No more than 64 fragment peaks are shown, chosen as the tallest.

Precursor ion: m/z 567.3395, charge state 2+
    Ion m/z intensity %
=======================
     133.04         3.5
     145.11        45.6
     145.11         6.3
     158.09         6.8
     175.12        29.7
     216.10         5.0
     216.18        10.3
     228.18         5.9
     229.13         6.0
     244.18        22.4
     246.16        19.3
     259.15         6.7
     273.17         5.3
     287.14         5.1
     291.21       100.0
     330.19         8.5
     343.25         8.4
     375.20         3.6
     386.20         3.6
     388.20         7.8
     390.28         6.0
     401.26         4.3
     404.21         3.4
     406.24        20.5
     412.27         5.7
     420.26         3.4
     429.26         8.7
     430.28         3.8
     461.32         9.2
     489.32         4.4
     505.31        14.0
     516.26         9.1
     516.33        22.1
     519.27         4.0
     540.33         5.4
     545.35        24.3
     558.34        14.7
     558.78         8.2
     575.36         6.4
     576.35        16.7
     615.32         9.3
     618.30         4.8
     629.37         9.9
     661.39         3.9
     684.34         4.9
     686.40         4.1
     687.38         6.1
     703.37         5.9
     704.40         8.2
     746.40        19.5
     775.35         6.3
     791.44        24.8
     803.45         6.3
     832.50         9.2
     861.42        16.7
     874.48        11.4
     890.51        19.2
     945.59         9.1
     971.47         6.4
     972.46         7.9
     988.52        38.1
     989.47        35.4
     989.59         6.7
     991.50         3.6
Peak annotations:
291.21  y1 +K(itraq4)
406.24  y2 +D
505.31  y3 +V
576.35  y4 +A
791.44  y6 +SQ
890.51  y7 +V
244.18  b1 +(itraq4)-V
343.25  b2 +V
430.28  b3 +S
558.34  b4 +Q
629.37  b5 +A
686.40  y5-H2O
687.38  y5-NH3
412.27  b3-H2O
540.33  b4-H2O
216.18  a1
287.14  SQA internal
386.20  VSQA internal
145.11  whole tag
Match: (itraq4)-VVSQAVDK(itraq4) (prob. 99%)
Error: -4.5 ppm
Bond coverage: 7 of 7
Protein: Coiled-coil domain-containing protein 116 (Ccdc116, Q80X53)
Organism: Mus musculus
Neutral mass: 1132.664 Da

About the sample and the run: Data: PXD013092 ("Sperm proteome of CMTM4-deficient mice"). The sample was sourced from Mus musculus. Sample conditions: material: sperm; itraq mix: Cmtm4 knockout and wild type. Peptides were produced with trypsin as the protease. Measured on Q Exactive.